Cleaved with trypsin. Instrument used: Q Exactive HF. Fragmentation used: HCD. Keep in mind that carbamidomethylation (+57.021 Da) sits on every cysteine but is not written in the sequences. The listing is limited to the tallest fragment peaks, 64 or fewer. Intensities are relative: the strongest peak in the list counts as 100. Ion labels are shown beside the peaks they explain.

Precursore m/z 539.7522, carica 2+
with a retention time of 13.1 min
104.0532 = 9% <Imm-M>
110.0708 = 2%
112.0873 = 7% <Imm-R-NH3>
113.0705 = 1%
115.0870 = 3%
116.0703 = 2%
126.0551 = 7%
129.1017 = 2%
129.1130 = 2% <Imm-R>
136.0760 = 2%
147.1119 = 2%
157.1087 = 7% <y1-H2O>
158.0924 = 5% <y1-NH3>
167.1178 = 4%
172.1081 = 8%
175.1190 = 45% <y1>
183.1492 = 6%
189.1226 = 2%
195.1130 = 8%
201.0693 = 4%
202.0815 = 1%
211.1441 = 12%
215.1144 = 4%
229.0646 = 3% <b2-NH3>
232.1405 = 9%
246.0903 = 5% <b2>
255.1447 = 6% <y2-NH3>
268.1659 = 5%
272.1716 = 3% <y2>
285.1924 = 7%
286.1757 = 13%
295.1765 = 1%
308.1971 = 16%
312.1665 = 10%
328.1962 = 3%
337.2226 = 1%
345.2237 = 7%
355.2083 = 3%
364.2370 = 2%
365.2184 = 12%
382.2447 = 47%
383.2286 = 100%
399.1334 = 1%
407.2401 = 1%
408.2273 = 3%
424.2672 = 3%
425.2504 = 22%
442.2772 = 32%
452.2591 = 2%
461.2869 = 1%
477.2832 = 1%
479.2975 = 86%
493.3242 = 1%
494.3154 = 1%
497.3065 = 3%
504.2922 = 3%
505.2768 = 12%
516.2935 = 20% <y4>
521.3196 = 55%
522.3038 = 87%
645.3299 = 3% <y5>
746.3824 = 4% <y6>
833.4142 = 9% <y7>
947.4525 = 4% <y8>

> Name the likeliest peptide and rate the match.
#1 MNSTEPFPR	firm, 99%

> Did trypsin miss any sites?
No missed cleavages.

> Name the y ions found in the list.
y1, y2, y4, y5, y6, y7 and y8.